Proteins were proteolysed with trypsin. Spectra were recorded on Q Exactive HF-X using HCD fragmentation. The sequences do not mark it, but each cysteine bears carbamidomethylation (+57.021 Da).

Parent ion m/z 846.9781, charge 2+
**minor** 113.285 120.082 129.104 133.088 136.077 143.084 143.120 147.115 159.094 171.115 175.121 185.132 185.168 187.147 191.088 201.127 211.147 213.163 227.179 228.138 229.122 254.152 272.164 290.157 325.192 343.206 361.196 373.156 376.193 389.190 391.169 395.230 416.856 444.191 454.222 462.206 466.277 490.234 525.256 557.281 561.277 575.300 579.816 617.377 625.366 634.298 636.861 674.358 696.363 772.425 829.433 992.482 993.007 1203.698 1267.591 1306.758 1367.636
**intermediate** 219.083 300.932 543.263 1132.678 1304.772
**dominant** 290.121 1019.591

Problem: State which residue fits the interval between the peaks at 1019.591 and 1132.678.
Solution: A residue mass of 113.084, that of leucine or isoleucine (L/I), matches the observed gap of 113.087.

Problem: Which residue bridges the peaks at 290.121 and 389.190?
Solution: The gap is 99.069, which matches valine (V), residue mass 99.068.

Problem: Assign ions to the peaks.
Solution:
147.115  y_1+
395.230  y_3+
466.277  y_4+
696.363  y_6+
1019.591  y_9+
1132.678  y_10+
1203.698  y_11+
1304.772  y_12+
219.083  b_2+
290.121  b_3+
389.190  b_4+
490.234  b_5+
561.277  b_6+
674.358  b_7+
129.104  y_1-H2O+
543.263  b_6-H2O+
191.088  a_2+
361.196  a_4+
143.120  internal AV-CO
171.115  internal AV
185.132  internal AI
201.127  internal VT
211.147  internal IP
227.179  internal LI
254.152  internal AVT-H2O
272.164  internal AVT
625.366  internal PLITEA
120.082  immonium F

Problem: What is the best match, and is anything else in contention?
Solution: SMAVTAIPLITEAFTK, very strong

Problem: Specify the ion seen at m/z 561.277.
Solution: The signal at m/z 561.277 corresponds to b_6+, namely the first 6 residues (SMAVTA), charge 1+.

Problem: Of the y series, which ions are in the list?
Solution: y1, y3, y4, y6, y9, y10, y11 and y12.

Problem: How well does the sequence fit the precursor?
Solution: Computed m/z 846.9657, giving +14.7 ppm error.